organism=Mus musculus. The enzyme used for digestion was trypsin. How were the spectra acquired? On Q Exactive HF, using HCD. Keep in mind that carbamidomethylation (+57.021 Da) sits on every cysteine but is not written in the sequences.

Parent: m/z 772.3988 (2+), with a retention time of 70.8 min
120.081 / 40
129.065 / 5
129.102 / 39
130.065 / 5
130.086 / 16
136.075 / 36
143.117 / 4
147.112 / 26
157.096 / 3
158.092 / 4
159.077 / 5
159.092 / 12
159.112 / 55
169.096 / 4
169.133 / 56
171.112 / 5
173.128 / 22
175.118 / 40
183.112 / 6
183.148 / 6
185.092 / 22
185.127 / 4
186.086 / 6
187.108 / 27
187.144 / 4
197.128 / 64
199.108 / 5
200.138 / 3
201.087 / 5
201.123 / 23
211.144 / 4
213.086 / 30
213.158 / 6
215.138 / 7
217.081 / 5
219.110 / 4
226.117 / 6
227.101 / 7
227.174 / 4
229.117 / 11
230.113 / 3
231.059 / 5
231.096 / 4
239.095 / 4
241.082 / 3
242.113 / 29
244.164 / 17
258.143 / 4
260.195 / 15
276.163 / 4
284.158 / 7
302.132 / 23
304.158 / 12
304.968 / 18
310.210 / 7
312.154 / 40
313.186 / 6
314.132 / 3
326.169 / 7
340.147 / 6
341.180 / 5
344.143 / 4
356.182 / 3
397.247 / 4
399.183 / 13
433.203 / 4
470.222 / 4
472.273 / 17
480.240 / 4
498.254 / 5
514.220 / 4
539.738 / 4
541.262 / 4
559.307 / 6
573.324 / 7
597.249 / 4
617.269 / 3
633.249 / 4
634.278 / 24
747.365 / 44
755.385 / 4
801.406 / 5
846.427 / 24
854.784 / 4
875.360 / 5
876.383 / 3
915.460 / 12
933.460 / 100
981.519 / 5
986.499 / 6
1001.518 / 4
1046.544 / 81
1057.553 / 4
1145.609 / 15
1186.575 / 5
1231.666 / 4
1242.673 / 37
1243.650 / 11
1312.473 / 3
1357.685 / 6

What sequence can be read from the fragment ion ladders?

Precursor m/z 772.3988 at 2+ works out to 1542.783 Da neutral mass.

The y ions, taken from the C-terminus, build up from water plus a proton (19.018):
y1 175.118: +156.100 = R
y2 304.158: +129.040 = E
y3 433.203: +129.045 = E
y5 634.278: +201.075 = possibly N + S (order not shown)
y6 747.365: +113.087 = L/I
y7 846.427: +99.062 = V
y8 933.460: +87.033 = S
y9 1046.544: +113.084 = L/I
y10 1145.609: +99.065 = V
y11 1242.673: +97.064 = P
y12 1357.685: +115.012 = D
Subtract the last y ion from the whole peptide (MH+): 186.11 = possibly S + V (order not shown)

Take a proton (1.007) as the start and read the b series from the N-terminus:
b2 187.108: +186.101 = possibly S + V (order not shown)
b3 302.132: +115.024 = D
b4 399.183: +97.051 = P
b5 498.254: +99.071 = V

These steps get as far as <186.101>DPVLSVL<201.075>EER, leaving the gaps open. L stands for leucine or isoleucine, which have the same mass.

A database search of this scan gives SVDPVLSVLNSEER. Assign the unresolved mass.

186.101 = SV (calculated 186.100)
201.075 = NS (calculated 201.075)
Total: 1542.789 Da calculated, 1542.783 Da from the precursor.

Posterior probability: 99%
Peak annotations: y1-NH3 at 158.09 | a2 at 159.11 | b2-H2O at 169.10 | y1 at 175.12 | b2 at 187.11 | b3 at 302.13 | y2 at 304.16 | internal PVL at 310.21 | internal VDP at 312.15 | b4 at 399.18 | y3 at 433.20 | b5-H2O at 480.24 | b5 at 498.25 | y5 at 634.28 | y6 at 747.37 | y7 at 846.43 | y8-H2O at 915.46 | y8 at 933.46 | y9 at 1046.54 | y10 at 1145.61 | y11 at 1242.67 | y12 at 1357.69